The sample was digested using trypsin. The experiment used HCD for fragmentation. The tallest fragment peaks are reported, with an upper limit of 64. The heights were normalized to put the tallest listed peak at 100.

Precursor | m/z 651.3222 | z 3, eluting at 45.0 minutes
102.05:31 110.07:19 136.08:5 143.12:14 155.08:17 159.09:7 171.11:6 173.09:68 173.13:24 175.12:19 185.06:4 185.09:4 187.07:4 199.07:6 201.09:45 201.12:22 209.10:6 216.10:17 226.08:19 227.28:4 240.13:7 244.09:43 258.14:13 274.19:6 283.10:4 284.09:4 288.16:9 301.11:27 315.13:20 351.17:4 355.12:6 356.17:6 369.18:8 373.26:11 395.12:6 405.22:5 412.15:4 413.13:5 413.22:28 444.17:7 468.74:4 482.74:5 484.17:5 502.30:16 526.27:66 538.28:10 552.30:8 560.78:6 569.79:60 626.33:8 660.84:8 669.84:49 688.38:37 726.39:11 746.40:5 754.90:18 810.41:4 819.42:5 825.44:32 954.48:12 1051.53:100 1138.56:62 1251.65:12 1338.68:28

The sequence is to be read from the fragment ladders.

With m/z 651.3222 and charge 3+, the precursor has a neutral mass of 1950.945 Da.

y series (read from the C-terminus; start 19.018, water plus a proton):
y1 175.12: +156.10 = R
y2 274.19: +99.07 = V
y3 373.26: +99.07 = V
y4 502.30: +129.04 = E
y5 688.38: +186.08 = W
y6 825.44: +137.06 = H
y7 954.48: +129.04 = E
y8 1051.53: +97.05 = P
y9 1138.56: +87.03 = S
y10 1251.65: +113.09 = L/I
y11 1338.68: +87.03 = S
MH+ - last y ion: 613.27 = unidentified residues

With a proton (1.007) as the starting point, the b ladder from the N-terminus reads:
b2 201.09: +200.08 = maybe A + E; order not shown
b3 315.13: +114.04 = N
b4 444.17: +129.04 = E

Given the precursor mass, the b ion at 444.17 and the y ion at 1338.68 break bonds that are 170.11 apart: maybe A + V, or G + L/I; order not shown

These steps get as far as (200.08 Da)NE(170.11 Da)SLSPEHWEVVR, leaving the gaps open. I and L are not distinguished.

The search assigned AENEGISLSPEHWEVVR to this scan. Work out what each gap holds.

200.08 Da is AE, whose residues add up to 200.080.
170.11 Da is GI, whose residues add up to 170.106.
Calculated mass 1950.944 Da; observed 1950.945 Da.

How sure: 0.99
Explained peaks: 102.05: imm. E | 110.07: imm. H | 143.12: internal GI-28 | 159.09: imm. W | 171.11: internal GI | 173.09: a2 | 173.13: internal IS-28 | 175.12: y1 | 185.09: internal SP | 187.07: internal EG | 201.09: b2 | 201.12: internal IS | 216.10: internal EN-28 | 226.08: internal EN-18 | 240.13: internal GIS-18 | 244.09: internal EN | 258.14: internal GIS | 274.19: y2 | 283.10: internal NEG-18 | 288.16: internal SLS | 301.11: internal NEG | 315.13: b3 | 373.26: y3 | 413.22: y6^2 | 444.17: b4 | 468.74: y7-18^2 | 484.17: b5-17 | 502.30: y4 | 526.27: y8^2 | 560.78: y9-18^2 | 569.79: y9^2 | 626.33: y10^2 | 660.84: y11-18^2 | 669.84: y11^2 | 688.38: y5 | 726.39: y12^2 | 754.90: y13^2 | 810.41: y14-18^2 | 819.42: y14^2 | 825.44: y6 | 954.48: y7 | 1051.53: y8 | 1138.56: y9 | 1251.65: y10 | 1338.68: y11